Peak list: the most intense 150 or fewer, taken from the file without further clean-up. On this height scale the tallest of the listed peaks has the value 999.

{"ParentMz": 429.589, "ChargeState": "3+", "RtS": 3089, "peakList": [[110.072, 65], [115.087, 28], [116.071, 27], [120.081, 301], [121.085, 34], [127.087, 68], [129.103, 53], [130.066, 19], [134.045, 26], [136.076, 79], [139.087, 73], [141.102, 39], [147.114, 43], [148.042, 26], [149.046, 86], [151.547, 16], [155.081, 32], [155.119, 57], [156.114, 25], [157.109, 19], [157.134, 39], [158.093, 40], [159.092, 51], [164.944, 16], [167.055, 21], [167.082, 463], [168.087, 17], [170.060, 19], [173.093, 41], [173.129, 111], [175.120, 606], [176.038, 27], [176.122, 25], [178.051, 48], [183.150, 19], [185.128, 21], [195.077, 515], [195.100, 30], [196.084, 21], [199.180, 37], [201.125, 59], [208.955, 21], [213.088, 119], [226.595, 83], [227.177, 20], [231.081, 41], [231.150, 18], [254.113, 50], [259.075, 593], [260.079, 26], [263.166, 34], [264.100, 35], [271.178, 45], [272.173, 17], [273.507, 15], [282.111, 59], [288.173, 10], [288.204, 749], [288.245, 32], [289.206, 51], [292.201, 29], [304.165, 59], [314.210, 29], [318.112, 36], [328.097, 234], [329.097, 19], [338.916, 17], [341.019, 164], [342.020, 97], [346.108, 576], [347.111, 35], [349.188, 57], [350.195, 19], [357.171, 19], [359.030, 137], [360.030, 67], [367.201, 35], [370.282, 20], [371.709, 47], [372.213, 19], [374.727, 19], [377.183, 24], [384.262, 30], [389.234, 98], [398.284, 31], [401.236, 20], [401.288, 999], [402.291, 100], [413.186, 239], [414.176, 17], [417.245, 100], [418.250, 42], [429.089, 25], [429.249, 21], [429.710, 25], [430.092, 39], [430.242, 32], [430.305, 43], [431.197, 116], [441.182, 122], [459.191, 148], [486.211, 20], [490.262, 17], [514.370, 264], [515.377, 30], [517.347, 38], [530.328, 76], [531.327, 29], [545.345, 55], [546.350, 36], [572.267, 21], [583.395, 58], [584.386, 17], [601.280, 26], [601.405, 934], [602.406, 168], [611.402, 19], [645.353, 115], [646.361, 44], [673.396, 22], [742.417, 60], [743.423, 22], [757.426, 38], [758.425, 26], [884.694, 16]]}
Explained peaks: 175.12 y1, 304.17 y2, 417.25 y3, 530.33 y4, 645.35 y5, 742.42 y6, 371.71 y6++, 545.35 b5, 757.43 b7, 157.11 y1-H2O, 158.09 y1-NH3, 517.35 a5, 120.08 immonium F, 121.09 immonium F 13C, 176.12 y1 13C, 372.21 y6++ 13C, 418.25 y3 13C, 531.33 y4 13C, 546.35 b5 13C, 646.36 y5 13C, 743.42 y6 13C, 758.43 b7 13C
Likeliest peptide: KVGLFPDLLER
ID confidence: 90%
Modified residues: none
Elemental formula: C60H99N15O16
Bonds covered: 6 of 10
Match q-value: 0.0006

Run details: Material from Arabidopsis thaliana was analysed. Sample details: strain: Col-0; genotype: wild type; treatment: 15N metabolic labelling. The digestion used trypsin. Which instrument and fragmentation? Orbitrap Exploris 240 and HCD.